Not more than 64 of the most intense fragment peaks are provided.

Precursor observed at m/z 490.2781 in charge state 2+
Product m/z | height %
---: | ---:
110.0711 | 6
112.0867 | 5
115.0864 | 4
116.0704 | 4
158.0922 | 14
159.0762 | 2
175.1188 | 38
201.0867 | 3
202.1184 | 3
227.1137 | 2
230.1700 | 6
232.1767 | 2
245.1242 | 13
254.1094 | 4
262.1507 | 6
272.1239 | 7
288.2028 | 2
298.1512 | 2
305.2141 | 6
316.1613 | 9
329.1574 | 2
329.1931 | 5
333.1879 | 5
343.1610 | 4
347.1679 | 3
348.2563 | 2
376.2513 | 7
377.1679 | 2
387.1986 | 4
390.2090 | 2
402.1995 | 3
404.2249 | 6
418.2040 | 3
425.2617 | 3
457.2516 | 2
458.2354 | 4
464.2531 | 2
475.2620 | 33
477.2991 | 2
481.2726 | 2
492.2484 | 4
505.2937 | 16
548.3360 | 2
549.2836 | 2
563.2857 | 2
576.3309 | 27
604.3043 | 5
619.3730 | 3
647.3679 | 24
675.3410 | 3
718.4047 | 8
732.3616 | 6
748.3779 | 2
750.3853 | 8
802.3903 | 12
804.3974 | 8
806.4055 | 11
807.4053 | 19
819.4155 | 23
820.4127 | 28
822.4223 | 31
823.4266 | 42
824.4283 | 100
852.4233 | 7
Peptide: (+304.21)-AEAAASR
Confidence: confident
Source protein: RRP15-like protein (Rrp15, Q9CYX7); Neutral mass: 978.542 Da; Order not fixed by the main ion series: none
Annotated peaks:
- 112.0867: imm(R-NH3)
- 158.0922: y1-NH3
- 175.1188: y1
- 245.1242: y2-NH3
- 262.1507: y2
- 272.1239: internal EAA
- 305.2141: intact tag
- 316.1613: y3-NH3
- 333.1879: y3
- 343.1610: internal EAAA
- 348.2563: a1
- 376.2513: b1
- 387.1986: y4-NH3
- 404.2249: y4
- 457.2516: y5-H2O
- 458.2354: y5-NH3
- 475.2620: y5
- 477.2991: a2
- 481.2726: precursor-H2O++
- 505.2937: b2
- 548.3360: a3
- 576.3309: b3
- 604.3043: y6
- 619.3730: a4
- 647.3679: b4
- 718.4047: b5

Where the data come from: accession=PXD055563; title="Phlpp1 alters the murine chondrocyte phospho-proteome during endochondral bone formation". Species of origin: Mus musculus. Sample conditions: material: chondrocytes; extract: total protein (unenriched); fraction: 02. Proteins were proteolysed with trypsin. MS used: Orbitrap Fusion Lumos.